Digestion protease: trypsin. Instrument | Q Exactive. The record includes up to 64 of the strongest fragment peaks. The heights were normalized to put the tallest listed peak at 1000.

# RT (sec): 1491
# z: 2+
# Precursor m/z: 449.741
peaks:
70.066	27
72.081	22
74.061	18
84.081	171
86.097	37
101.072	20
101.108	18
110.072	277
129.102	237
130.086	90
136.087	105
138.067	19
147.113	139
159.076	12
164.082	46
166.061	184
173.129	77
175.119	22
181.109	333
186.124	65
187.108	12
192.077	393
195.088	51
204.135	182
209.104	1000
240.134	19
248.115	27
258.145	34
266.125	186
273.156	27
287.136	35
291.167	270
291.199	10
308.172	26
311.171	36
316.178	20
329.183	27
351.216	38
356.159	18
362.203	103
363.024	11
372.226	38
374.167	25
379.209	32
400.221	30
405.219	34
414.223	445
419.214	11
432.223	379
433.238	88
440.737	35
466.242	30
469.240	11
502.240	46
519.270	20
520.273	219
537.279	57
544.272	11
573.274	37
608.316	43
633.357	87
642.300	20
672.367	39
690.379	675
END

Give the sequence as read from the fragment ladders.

The precursor ion (m/z 449.741, charge 2+) has a neutral mass of 897.467 Da.

Here is the y series, read from the C-terminus and starting from water plus a proton (19.018):
y1 147.113: +128.095 = K
y2 204.135: +57.022 = G
y3 291.167: +87.032 = S
y4 362.203: +71.036 = A
y5 433.238: +71.035 = A
y6 520.273: +87.035 = S
y7 633.357: +113.084 = L/I
y8 690.379: +57.022 = G
Mass difference, last y ion to MH+: 208.10 = a gap that fits A + H (order open)

b ions read from the N-terminal end; the starting point is a proton (1.007):
b2 209.104: +208.097 = a gap that fits A + H (order open)
b3 266.125: +57.021 = G
b4 379.209: +113.084 = L/I
b5 466.242: +87.033 = S
b6 537.279: +71.037 = A
b7 608.316: +71.037 = A
End of the b ladder to MH+ - H2O: 272.15 = a gap, left open

Combined: {208.097}GLSAASGK. These steps give only the mass of each gap. Any L could be I.

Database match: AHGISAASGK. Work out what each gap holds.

AH weighs 208.096, for the gap of 208.097.
The whole peptide comes to 897.467 Da, against 897.467 measured.

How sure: confident
Ions assigned:
* 209.104 = b2
* 690.379 = y8
* 414.223 = y9 2+
* 181.109 = a2
* 110.072 = immonium H
* 291.167 = y3
* 129.102 = y1-H2O
* 520.273 = y6
* 266.125 = b3
* 204.135 = y2
* 84.081 = immonium K-NH3
* 147.113 = y1
* 362.203 = y4
* 130.086 = y1-NH3
* 433.238 = y5
* 633.357 = y7
* 186.124 = y2-H2O
* 537.279 = b6
* 195.088 = int. HG
* 608.316 = b7
* 672.367 = y8-H2O
* 351.216 = a4
* 86.097 = immonium L/I
* 440.737 = p-H2O 2+
* 287.136 = int. AASG
* 258.145 = int. GIS
* 405.219 = y9-H2O 2+
* 379.209 = b4
* 466.242 = b5
* 248.115 = b3-H2O
* 273.156 = y3-H2O
* 329.183 = int. GISA
* 308.172 = int. HGI
* 519.270 = b6-H2O
* 240.134 = int. GIS-H2O
* 101.108 = immonium K
* 159.076 = int. SA
* 187.108 = y2-NH3